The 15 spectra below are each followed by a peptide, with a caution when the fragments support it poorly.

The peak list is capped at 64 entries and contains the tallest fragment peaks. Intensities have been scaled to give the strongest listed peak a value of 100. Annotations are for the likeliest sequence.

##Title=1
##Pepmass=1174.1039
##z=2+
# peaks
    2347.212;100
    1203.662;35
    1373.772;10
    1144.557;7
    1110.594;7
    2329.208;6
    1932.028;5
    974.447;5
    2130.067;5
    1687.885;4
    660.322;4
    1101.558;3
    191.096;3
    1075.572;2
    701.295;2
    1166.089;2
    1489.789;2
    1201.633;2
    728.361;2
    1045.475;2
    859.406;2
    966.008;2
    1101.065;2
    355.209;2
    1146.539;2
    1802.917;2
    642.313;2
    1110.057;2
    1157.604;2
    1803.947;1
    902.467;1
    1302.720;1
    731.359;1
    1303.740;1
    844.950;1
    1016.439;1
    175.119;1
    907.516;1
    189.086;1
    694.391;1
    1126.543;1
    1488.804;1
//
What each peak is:
- y3, 355.21
- y6, 694.39
- y8, 907.52
- y12, 1203.66
- y13, 1302.72
- y14, 1373.77
- y15, 1488.80
- y17, 1687.89
- y18, 1802.92
- y19²⁺, 966.01
- b2, 189.09
- b6, 660.32
- b7, 731.36
- b8, 859.41
- b9, 974.45
- b10, 1045.48
- b11, 1144.56
- b21, 2130.07
- b22²⁺, 1101.07
- b6-H2O, 642.31
- b11-H2O, 1126.54
- precursor, 2347.21
- b22²⁺ iso1, 1101.56
Best hit: TSLDKDAQDAVPAGAGRPEIHAK
Chance of being right: 99%
Alternatives: nothing close
Mods: none | Order not shown by the fragments: T1-S2, L3-D4, P12-A15, G16-R17, P18-I20

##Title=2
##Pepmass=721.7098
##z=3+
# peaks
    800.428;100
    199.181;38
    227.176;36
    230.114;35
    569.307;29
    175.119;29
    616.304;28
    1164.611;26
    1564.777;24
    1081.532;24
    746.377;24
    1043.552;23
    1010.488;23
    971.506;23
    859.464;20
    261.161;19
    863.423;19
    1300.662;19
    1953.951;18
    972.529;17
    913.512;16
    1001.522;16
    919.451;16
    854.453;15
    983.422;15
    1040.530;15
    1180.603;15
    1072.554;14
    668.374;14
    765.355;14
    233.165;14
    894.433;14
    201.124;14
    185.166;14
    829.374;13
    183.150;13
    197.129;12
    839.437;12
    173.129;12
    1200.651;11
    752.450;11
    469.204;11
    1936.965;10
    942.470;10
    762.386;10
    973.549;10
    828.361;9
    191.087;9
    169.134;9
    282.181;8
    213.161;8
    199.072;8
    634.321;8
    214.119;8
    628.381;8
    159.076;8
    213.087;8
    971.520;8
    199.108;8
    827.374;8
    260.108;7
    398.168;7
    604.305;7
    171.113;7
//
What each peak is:
- y1, 175.12
- y6, 604.31
- y8, 800.43
- y9, 913.51
- y12, 1164.61
- y16, 1564.78
- y17²⁺, 839.44
- y18²⁺, 919.45
- y19, 1936.97
- b2, 227.18
- a2, 199.18
- int VGG, 214.12
Best hit: LLVC[Carbamidomethyl]LGDEVGGHIPVSEAAAR
Chance of being right: 90%
Alternatives: nothing close
Mods: carbamidomethylation on C4 | Order not shown by the fragments: G6-V9, G10-H12, P14-V15, S16-A20

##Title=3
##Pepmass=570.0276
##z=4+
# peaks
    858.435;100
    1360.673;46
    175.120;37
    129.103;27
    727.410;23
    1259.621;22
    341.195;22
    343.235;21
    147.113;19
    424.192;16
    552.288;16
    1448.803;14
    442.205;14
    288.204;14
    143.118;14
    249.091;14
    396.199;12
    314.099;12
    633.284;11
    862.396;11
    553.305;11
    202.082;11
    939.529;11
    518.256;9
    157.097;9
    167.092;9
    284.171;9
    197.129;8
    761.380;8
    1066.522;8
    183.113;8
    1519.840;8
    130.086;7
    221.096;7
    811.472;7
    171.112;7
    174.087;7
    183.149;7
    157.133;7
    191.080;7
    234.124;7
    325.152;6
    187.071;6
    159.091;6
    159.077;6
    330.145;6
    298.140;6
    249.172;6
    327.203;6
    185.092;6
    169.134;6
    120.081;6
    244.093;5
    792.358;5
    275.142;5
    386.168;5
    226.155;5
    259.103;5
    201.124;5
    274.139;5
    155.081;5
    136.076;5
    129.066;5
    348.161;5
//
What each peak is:
- y1, 147.11
- y2, 284.17
- y3, 341.20
- y1-H2O, 129.10
- y1-NH3, 130.09
- y9-NH3²⁺, 442.21
- immonium Y, 136.08
- immonium W, 159.09
Best hit: NKKPDYVTDSAASGSGWATGHK
Chance of being right: 60%
Alternatives: nothing close

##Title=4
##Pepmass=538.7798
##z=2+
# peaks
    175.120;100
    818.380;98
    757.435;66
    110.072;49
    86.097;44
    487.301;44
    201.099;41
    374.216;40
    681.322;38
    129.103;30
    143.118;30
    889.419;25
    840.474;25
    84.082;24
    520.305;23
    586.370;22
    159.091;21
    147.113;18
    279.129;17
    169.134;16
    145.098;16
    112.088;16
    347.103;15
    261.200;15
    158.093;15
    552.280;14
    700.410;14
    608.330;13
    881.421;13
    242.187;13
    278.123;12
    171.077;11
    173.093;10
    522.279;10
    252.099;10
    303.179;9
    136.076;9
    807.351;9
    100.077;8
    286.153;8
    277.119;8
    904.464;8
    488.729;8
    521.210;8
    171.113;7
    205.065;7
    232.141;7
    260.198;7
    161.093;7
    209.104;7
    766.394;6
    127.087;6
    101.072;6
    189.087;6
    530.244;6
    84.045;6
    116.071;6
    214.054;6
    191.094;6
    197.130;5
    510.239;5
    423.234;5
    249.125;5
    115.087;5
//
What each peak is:
- y1, 175.12
- y2, 303.18
- y3, 374.22
- y4, 487.30
- y5, 586.37
- y6, 700.41
- y7, 757.44
- y8, 904.46
- b2, 173.09
- y1-NH3, 158.09
- y2-NH3, 286.15
- y8-CH4SO, 840.47
- a2, 145.10
- immonium Q-NH3, 84.05
- immonium L/I, 86.10
- immonium Q, 101.07
- immonium R-NH3, 112.09
Best hit: ATM[Oxidation]GNVIAQR
Chance of being right: 99%
Alternatives: nothing close
Mods: oxidation on M3 | Order not shown by the fragments: A1-T2

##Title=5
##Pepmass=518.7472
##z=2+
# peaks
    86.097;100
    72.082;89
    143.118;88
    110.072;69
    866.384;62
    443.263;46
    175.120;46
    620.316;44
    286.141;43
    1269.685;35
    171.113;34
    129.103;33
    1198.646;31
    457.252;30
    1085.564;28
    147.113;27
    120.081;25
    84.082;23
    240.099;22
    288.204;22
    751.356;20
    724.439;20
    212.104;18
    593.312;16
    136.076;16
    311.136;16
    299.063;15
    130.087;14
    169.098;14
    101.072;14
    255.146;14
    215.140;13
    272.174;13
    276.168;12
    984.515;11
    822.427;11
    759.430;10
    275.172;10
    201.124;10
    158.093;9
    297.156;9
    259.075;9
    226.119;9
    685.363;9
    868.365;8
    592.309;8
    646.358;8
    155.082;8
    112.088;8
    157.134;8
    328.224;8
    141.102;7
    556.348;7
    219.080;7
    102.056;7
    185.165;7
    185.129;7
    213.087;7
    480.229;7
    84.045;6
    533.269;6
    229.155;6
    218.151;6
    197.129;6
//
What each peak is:
- y1, 175.12
- y2, 272.17
- y4, 457.25
- y5, 620.32
- y6, 751.36
- y7, 866.38
- b2, 171.11
- b3, 286.14
- y1-NH3, 158.09
- y2-NH3, 255.15
- a2, 143.12
- immonium V, 72.08
- immonium Q-NH3, 84.05
- immonium Q, 101.07
- immonium R-NH3, 112.09
- immonium Y, 136.08
Best hit: AVDMYGQPR
Chance of being right: 99%
Alternatives: nothing close
Mods: none | Order not shown by the fragments: A1-V2, G6-Q7

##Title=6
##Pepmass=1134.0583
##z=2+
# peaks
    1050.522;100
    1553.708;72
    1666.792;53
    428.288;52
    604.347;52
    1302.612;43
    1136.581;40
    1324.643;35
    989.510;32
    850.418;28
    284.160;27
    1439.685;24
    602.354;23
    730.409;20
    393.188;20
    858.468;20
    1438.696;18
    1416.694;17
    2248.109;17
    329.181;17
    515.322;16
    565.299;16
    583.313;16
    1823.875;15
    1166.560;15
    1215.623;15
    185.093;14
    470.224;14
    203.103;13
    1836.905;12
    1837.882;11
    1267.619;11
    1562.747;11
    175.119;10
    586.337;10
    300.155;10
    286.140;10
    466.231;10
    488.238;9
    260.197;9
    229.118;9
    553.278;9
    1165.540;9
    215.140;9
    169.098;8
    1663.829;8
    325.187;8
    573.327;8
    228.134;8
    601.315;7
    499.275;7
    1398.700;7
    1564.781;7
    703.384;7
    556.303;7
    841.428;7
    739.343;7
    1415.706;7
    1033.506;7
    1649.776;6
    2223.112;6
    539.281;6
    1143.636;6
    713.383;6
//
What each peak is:
- y2, 260.20
- y4, 428.29
- y5, 515.32
- y6, 602.35
- y7, 730.41
- y8, 858.47
- y9, 989.51
- y10, 1136.58
- y11, 1267.62
- y12, 1324.64
- y13, 1438.70
- y14, 1553.71
- y15, 1666.79
- y17, 1836.91
- b2, 203.10
- b5, 488.24
- b6, 601.32
- y7-NH3, 713.38
- y15-NH3, 1649.78
- b2-H2O, 185.09
- b3-H2O, 284.16
- b5-H2O, 470.22
- b6-H2O, 583.31
- a6, 573.33
- int PA, 169.10
- int VE, 229.12
- int VEG, 286.14
- int EGL, 300.16
Best hit: TTVEGLLDNGMFMQQSSPALK
Chance of being right: 99%
Alternatives: nothing close
Mods: none | Order not shown by the fragments: V3-E4, P18-A19, L20-K21

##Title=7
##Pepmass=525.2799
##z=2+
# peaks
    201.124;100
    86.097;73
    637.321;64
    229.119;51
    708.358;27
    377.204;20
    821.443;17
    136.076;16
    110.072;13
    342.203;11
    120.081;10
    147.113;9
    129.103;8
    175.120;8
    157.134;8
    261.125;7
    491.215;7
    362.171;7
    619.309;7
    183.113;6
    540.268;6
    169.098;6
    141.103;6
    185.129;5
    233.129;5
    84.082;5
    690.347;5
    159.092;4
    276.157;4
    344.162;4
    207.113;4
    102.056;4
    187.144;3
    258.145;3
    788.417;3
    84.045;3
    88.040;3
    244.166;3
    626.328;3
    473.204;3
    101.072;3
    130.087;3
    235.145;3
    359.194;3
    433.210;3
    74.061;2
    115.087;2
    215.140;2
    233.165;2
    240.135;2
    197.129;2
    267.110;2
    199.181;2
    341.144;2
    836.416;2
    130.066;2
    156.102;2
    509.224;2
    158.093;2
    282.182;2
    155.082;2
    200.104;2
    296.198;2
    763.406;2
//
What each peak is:
- y1, 147.11
- y2, 276.16
- y3, 377.20
- y4, 540.27
- y5, 637.32
- y6, 708.36
- y7, 821.44
- b2, 229.12
- b3, 342.20
- y1-H2O, 129.10
- y1-NH3, 130.09
- y2-H2O, 258.15
- y3-H2O, 359.19
- y5-H2O, 619.31
- y6-H2O, 690.35
- a1, 88.04
- a2, 201.12
- int AP-CO, 141.10
- int LA-CO, 157.13
- int AP, 169.10
- int LA, 185.13
- int PY-CO, 233.13
- int PY, 261.13
- int LAP, 282.18
- int PYT-H2O, 344.16
- int PYT, 362.17
- int APYT, 433.21
- int PYTE, 491.22
- immonium T, 74.06
- immonium E-H2O, 84.05
- immonium K-NH3, 84.08
- immonium L/I, 86.10
- immonium E, 102.06
- immonium Y, 136.08
Best hit: DLLAPYTEK
Chance of being right: 99%
Alternatives: nothing close
Mods: none | Order not shown by the fragments: D1-L2

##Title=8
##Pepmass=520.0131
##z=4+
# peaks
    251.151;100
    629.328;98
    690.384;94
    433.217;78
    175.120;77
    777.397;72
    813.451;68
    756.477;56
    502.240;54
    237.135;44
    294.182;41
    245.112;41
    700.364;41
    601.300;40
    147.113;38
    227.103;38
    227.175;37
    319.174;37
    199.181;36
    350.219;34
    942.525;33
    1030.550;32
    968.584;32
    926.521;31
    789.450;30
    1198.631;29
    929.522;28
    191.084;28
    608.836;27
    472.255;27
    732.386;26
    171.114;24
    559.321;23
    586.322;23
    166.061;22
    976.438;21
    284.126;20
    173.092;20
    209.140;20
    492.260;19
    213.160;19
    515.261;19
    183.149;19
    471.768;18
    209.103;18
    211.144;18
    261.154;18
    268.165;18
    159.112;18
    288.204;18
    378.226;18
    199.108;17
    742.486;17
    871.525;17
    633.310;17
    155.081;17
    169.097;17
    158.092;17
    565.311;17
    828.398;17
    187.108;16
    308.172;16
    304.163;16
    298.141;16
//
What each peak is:
- y1, 175.12
- y3, 319.17
- y4, 433.22
- b2, 173.09
- b9, 1030.55
- b10²⁺, 565.31
- y1-NH3, 158.09
- y10-H2O²⁺, 515.26
- b2-H2O, 155.08
- b3-H2O, 268.17
- b11-H2O, 1198.63
Best hit: ATLEIHDLHVSVEAENGSR
Chance of being right: 90%
Alternatives: nothing close
Mods: none | Order not shown by the fragments: A1-T2, L3-H9, S11-E15, G17-S18

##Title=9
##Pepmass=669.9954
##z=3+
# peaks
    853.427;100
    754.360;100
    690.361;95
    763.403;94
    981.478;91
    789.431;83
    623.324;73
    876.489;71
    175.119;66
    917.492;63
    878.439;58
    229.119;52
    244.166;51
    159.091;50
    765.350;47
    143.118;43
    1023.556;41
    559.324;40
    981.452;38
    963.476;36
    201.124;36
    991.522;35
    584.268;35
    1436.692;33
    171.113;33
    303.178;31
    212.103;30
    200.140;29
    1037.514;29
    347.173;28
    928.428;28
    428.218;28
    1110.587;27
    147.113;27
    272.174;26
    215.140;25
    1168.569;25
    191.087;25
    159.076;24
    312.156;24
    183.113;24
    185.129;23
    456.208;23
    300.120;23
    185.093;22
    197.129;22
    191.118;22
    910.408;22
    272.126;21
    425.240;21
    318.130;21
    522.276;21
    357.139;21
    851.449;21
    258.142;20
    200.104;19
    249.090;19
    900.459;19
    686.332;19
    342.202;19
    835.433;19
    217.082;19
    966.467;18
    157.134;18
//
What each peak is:
- y1, 175.12
- y4, 522.28
- y5, 623.32
- y6, 754.36
- y7, 853.43
- y8, 981.48
- y13, 1436.69
- b2, 229.12
- b3, 342.20
- b9, 928.43
- y5-CH4SO, 559.32
- y6-CH4SO, 690.36
- y7-CH4SO, 789.43
- y8-CH4SO, 917.49
- y8-H2O, 963.48
- b4-H2O, 425.24
- b9-H2O, 910.41
- a2, 201.12
- int DGV, 272.13
- int PSD, 300.12
- int PSDG, 357.14
- int PSDGV, 456.21
- int PSDGVQ, 584.27
Best hit: LDLTEPSDGVQVMTM[Oxidation]VTR
Chance of being right: 99%
Alternatives: nothing close
Mods: oxidation on M15 | Order not shown by the fragments: L1-D2, T4-E5, P6-G9, M15-T17

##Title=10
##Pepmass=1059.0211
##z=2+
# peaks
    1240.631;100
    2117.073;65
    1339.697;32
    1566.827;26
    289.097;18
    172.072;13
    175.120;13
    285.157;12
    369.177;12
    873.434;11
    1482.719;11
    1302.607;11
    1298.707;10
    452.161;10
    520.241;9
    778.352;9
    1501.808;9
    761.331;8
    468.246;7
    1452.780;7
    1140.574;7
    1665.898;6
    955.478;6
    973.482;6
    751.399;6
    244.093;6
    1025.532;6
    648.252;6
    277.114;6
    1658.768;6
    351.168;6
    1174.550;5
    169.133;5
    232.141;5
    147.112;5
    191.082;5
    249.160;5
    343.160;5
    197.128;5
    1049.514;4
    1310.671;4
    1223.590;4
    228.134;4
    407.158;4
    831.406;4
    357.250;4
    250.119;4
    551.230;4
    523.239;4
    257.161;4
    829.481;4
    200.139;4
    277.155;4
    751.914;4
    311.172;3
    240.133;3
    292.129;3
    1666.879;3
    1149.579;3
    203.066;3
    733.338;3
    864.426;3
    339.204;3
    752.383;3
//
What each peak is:
- y1, 175.12
- y2, 232.14
- y9, 831.41
- y11, 973.48
- y14, 1240.63
- y15, 1339.70
- y16, 1452.78
- y17, 1566.83
- y18, 1665.90
- b3, 289.10
- b4, 452.16
- b5, 551.23
- b7, 778.35
- y14-NH3, 1223.59
- b6-NH3, 648.25
- b7-NH3, 761.33
- int VP-CO, 169.13
- int VP, 197.13
- int NI-CO, 200.14
- int NI, 228.13
- int AAAA, 285.16
- int GAY, 292.13
- int PAVA, 339.20
- int AAAE, 343.16
Best hit: C[Carbamidomethyl]GAYVNIVPAVAAAAEAEGAGR
Chance of being right: 90%
Alternatives: nothing close
Mods: carbamidomethylation on C1 | Order not shown by the fragments: C1-A3, P9-V11, A14-A20

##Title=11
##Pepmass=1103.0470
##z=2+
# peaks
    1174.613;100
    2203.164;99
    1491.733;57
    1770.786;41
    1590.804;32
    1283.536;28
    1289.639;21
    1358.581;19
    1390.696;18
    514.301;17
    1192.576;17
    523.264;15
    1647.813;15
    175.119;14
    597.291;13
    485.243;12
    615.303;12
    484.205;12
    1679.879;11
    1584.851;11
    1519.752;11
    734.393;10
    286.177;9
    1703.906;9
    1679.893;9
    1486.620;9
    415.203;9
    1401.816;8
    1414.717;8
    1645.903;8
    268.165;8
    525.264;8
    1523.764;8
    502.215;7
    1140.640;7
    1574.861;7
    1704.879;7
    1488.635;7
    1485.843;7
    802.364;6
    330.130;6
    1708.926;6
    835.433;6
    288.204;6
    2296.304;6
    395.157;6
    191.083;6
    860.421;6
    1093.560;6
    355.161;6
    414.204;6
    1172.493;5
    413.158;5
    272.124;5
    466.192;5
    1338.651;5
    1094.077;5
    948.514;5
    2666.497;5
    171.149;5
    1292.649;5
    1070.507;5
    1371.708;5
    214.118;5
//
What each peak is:
- y1, 175.12
- y2, 288.20
- y4, 514.30
- y7, 835.43
- y8, 948.51
- y10, 1174.61
- y11, 1289.64
- y12, 1390.70
- y13, 1491.73
- y14, 1590.80
- b3, 330.13
- b5, 502.22
- b6, 615.30
- b5-H2O, 484.21
- b6-H2O, 597.29
- int TAL-H2O, 268.17
- int TAL, 286.18
Best hit: EEATALVTTDPELTGYPELR
Chance of being right: 99%
Alternatives: nothing close
Mods: none | Order not shown by the fragments: E1-A3, T4-A5, P11-E12, T14-Y16, P17-E18

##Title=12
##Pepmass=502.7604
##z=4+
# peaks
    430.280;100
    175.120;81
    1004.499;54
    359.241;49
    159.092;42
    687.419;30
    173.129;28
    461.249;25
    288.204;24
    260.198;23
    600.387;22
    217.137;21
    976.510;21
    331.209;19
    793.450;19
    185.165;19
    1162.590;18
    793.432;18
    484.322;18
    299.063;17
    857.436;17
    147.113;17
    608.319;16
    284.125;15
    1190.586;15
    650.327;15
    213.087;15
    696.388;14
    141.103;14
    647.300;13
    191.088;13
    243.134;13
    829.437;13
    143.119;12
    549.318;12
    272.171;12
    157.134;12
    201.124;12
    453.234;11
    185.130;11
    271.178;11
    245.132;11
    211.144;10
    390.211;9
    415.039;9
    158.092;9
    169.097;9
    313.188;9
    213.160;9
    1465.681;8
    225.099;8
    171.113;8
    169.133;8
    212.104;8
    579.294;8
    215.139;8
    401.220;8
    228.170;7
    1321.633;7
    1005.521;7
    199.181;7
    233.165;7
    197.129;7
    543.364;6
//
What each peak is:
- y1, 175.12
- y2, 288.20
- y3, 359.24
- y4, 430.28
- y5, 543.36
- y6, 600.39
- y7, 687.42
- b2, 169.10
- b3, 284.13
- b8, 857.44
- b9, 1004.50
- b10, 1190.59
- b11, 1321.63
- b13, 1465.68
- y1-NH3, 158.09
- y2-NH3, 271.18
- y8-NH3²⁺, 401.22
- a2, 141.10
- a8, 829.44
- a9, 976.51
- a10, 1162.59
- int GL-CO, 143.12
- int LA-CO, 157.13
- int GL, 171.11
- int LA, 185.13
- int LV-CO, 185.17
- int PD, 213.09
- int LV, 213.16
- int HS, 225.10
- int GLAA, 313.19
- immonium W, 159.09
Best hit: APDLVHSHFWMSGLAALR
Chance of being right: 99%
Alternatives: nothing close
Mods: none | Order not shown by the fragments: A1-P2, L4-H8

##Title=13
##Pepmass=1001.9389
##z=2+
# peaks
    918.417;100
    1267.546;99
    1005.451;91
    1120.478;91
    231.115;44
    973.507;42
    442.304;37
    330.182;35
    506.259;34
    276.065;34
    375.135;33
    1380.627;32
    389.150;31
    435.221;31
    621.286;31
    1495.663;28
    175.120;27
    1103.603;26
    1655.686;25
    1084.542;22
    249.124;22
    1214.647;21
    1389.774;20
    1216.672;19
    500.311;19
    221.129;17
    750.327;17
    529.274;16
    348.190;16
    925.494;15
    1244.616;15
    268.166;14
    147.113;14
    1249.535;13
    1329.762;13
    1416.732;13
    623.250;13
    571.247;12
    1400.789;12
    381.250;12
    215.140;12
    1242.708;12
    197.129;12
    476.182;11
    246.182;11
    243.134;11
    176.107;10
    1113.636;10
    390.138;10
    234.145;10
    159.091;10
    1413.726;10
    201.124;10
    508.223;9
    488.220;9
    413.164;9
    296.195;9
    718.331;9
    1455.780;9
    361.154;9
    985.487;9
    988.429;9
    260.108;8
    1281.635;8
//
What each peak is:
- y1, 147.11
- y2, 234.15
- y4, 435.22
- y5, 506.26
- y6, 621.29
- y7, 750.33
- y9, 918.42
- y10, 1005.45
- y11, 1120.48
- y12, 1267.55
- y13, 1380.63
- y14, 1495.66
- b2, 249.12
- b3, 348.19
- b4, 508.22
- b5, 623.25
- b15, 1655.69
- y10-NH3, 988.43
- y12-H2O, 1249.54
- b2-H2O, 231.12
- b3-H2O, 330.18
- b6-H2O, 718.33
- a2, 221.13
- int TV, 201.12
- int VC[Carbamidomethyl], 260.11
- int C[Carbamidomethyl]D, 276.07
- int TVC[Carbamidomethyl], 361.15
- int VC[Carbamidomethyl]D, 375.14
- int C[Carbamidomethyl]DL, 389.15
- int PAED, 413.16
- int TVC[Carbamidomethyl]D, 476.18
- int VC[Carbamidomethyl]DL, 488.22
Best hit: FTVC[Carbamidomethyl]DLFDSPAEDASNSK
Chance of being right: 99%
Alternatives: nothing close
Mods: carbamidomethylation on C4 | Order not shown by the fragments: F1-T2, P10-A11

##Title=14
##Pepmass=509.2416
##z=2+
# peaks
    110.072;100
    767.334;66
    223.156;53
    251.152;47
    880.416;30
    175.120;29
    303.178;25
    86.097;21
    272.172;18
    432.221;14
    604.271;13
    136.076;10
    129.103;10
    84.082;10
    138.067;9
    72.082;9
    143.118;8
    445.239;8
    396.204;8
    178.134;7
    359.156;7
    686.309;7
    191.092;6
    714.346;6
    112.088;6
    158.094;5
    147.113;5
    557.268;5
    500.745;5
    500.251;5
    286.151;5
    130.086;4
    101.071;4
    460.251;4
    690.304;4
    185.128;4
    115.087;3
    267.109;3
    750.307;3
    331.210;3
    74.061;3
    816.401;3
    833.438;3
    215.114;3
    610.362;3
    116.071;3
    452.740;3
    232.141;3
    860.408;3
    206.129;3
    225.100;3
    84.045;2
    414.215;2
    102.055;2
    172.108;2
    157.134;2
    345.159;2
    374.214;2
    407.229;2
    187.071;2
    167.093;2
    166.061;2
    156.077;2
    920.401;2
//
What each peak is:
- y1, 175.12
- y2, 303.18
- y3, 432.22
- y5, 604.27
- y6, 767.33
- y7, 880.42
- b2, 251.15
- b3, 414.22
- y1-NH3, 158.09
- y2-NH3, 286.15
- y6-NH3, 750.31
- b3-H2O, 396.20
- a2, 223.16
- immonium E-H2O, 84.05
- immonium L/I, 86.10
- immonium Q, 101.07
- immonium E, 102.06
- immonium H, 110.07
- immonium R-NH3, 112.09
- immonium Y, 136.08
Best hit: HLYGDEQR
Chance of being right: 99%
Alternatives: nothing close
Mods: none | Order not shown by the fragments: G4-D5

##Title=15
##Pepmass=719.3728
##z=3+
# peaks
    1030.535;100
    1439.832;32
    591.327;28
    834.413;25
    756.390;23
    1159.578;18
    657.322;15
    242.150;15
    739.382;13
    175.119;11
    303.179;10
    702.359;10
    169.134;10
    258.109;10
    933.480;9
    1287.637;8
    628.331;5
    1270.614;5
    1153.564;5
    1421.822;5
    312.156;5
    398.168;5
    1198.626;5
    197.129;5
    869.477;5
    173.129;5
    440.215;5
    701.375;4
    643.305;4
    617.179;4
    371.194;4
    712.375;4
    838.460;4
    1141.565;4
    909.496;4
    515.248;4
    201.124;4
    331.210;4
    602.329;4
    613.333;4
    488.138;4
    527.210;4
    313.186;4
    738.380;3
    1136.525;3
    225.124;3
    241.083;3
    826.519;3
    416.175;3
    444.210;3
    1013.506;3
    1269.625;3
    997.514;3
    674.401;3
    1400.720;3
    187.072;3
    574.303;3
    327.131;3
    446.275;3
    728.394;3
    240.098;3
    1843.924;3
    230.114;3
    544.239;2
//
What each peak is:
- y1, 175.12
- y3, 331.21
- y5, 591.33
- y7, 834.41
- y8, 933.48
- y9, 1030.54
- y10, 1159.58
- y11, 1287.64
- y12, 1400.72
- y17, 1843.92
- b2, 242.15
- b3, 313.19
- b7, 657.32
- b8, 756.39
- b9, 869.48
- y5-NH3, 574.30
- y6-NH3, 702.36
- y9-NH3, 1013.51
- y10-H2O, 1141.57
- y11-H2O, 1269.63
- y11-NH3, 1270.61
- b2-NH3, 225.12
- b5-NH3, 440.22
- b8-H2O, 738.38
- a8, 728.39
- int PV-CO, 169.13
- int PV, 197.13
- int QE-CO, 230.11
- int QE-H2O, 240.10
- int QE, 258.11
- int PVD, 312.16
- int LQE, 371.19
Best hit: IQASGAEVLQEPVDQPYGVR
Chance of being right: 99%
Alternatives: nothing close
Mods: none | Order not shown by the fragments: I1-Q2, S4-E7, D14-Q15, P16-Y17, G18-V19

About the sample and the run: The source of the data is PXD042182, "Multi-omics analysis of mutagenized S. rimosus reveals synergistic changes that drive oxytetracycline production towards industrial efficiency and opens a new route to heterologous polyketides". Derived from Streptomyces rimosus subsp. rimosus. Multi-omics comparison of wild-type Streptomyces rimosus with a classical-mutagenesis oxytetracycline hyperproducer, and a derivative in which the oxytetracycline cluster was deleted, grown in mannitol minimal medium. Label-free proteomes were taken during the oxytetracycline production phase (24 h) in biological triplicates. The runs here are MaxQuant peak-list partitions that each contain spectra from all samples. Peptides were generated by digestion with trypsin. Spectra were acquired on Q Exactive HF. The software merged each recognised isotope cluster into one peak at charge 1.